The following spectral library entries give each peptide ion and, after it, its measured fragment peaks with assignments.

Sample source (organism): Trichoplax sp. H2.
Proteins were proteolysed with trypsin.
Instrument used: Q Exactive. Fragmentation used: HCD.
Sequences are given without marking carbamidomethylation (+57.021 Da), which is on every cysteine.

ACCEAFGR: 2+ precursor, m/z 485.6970
84.081[100.0]
89.071[93.0]
86.097[91.0]
129.102[64.4]
72.081[62.9]
101.071[62.2]
739.320[51.2] <y(6)>
75.056[41.7]
143.117[40.8]
175.119[39.2] <y(1)>
215.048[38.7]
450.244[34.9] <y(4)>
391.717[33.8]
218.058[33.3]
232.074[31.3] <b(2)>
120.081[27.2] <Imm-F>
133.043[26.5] <Imm-C(cam)>
96.754[25.2]
579.289[25.0] <y(5)>
232.140[24.7] <y(2)>
115.087[24.6]
654.309[24.0]
84.045[21.4] <Imm-E-H2O>
204.081[19.2] <a(2)>
672.383[17.3]
70.066[14.5]
147.113[13.2]
104.053[12.2]
136.075[11.7]
226.118[11.2]
158.092[10.7] <y(1)-NH3>
113.071[10.7]
110.071[10.5]
171.113[9.9]
601.344[9.6]
525.271[9.6]
102.055[9.2] <Imm-E>
141.065[9.1]
88.040[9.0]
237.123[8.7]
450.184[8.4] <y(7)++>
130.086[8.2]
87.055[8.1]
321.066[8.0]
753.379[7.9]
90.907[7.9]
530.300[7.5]
734.297[6.7]
635.659[6.3]
150.890[5.7]
110.528[5.3]
102.239[5.1]
Confidence: 0.99

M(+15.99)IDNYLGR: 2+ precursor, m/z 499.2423
86.097[100.0] <Imm-L/I>
233.131[49.3] <a(2)>
110.072[28.8]
84.081[27.4]
72.081[24.9]
129.102[23.8]
74.061[23.5]
737.359[23.1] <y(6)>
201.123[23.1]
70.066[21.9]
169.133[21.0]
232.141[20.6] <y(2)>
136.076[18.6] <Imm-Y>
147.113[17.0]
120.081[16.4]
102.055[15.8]
175.119[13.9] <y(1)>
146.060[13.1]
622.330[12.9] <y(5)>
84.045[12.8]
96.755[11.0]
159.076[10.3]
272.171[6.4]
215.138[6.3]
204.134[6.2]
130.087[6.1]
345.224[6.0] <y(3)>
141.102[5.5]
199.180[5.5]
695.344[5.3]
96.761[5.1]
261.127[5.0] <b(2)>
508.285[4.7] <y(4)>
442.744[4.5]
430.714[4.5]
159.113[4.5]
251.149[4.0]
87.056[3.9] <Imm-N>
860.418[3.9]
409.229[3.8]
467.245[3.7] <parent-CH4SO++>
206.130[3.6]
467.729[3.5]
141.066[3.5]
697.738[3.3]
223.154[3.3]
528.554[3.2]
229.118[3.2]
187.071[3.2]
157.553[3.2]
373.090[3.0]
133.043[3.0]
205.121[2.9]
173.127[2.9]
365.170[2.9]
605.309[2.8] <y(5)-NH3>
337.147[2.7]
114.091[2.6]
85.558[2.6]
185.089[2.6]
422.208[2.6]
85.636[2.1]
Confidence: 0.99

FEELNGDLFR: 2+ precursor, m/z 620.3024
120.081[100.0] <Imm-F>
86.097[78.6] <Imm-L/I>
249.123[74.1] <a(2)>
277.117[54.8] <b(2)>
187.144[45.6]
963.483[34.7] <y(8)>
721.359[27.0] <y(6)>
834.446[24.5] <y(7)>
175.118[20.9] <y(1)>
129.102[19.9]
215.139[18.8]
406.161[15.1] <b(3)>
435.270[15.1] <y(3)>
136.075[14.3]
199.180[13.7]
102.055[13.7] <Imm-E>
607.321[13.0] <y(5)>
823.436[12.3]
147.113[11.9]
180.102[11.6]
197.129[11.0]
391.200[9.6]
211.144[6.5]
700.411[5.9]
101.071[5.7]
704.329[5.1] <y(6)-NH3>
186.092[5.1]
227.175[4.9]
183.149[4.9]
835.438[4.9]
200.139[4.8]
322.186[4.7] <y(2)>
96.754[4.7]
87.056[4.6] <Imm-N>
757.440[4.6]
131.082[4.5]
241.083[4.2]
201.123[4.1] <internal-DL-CO>
261.124[4.0]
752.379[3.9]
155.082[3.9]
229.118[3.7] <internal-DL>
773.360[3.7]
326.169[3.7]
945.478[3.5] <y(8)-H2O>
185.129[3.4]
181.791[3.2]
481.249[3.0]
157.133[2.9]
173.129[2.9]
213.086[2.9]
96.413[2.7]
108.692[2.6]
96.759[2.5]
Confidence: 0.99

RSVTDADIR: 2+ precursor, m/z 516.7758
288.203[100.0] <y(2)>
745.348[51.9] <b(7)>
175.119[12.6] <y(1)>
559.285[9.8] <b(5)>
86.097[8.2] <Imm-L/I>
484.785[6.9]
84.082[5.0]
110.072[4.9]
474.268[4.0] <y(4)>
157.108[4.0] <y(1)-H2O>
129.103[3.9]
728.327[3.6] <b(7)-NH3>
271.177[3.3] <y(2)-NH3>
82.817[3.1]
485.277[3.0]
508.266[2.8] <parent-NH3++>
673.364[2.8]
483.267[2.6]
158.093[2.5] <y(1)-NH3>
96.757[2.3]
112.087[2.2] <Imm-R-NH3>
876.431[1.8]
727.329[1.4]
542.254[1.0] <b(5)-NH3>
Confidence: 0.99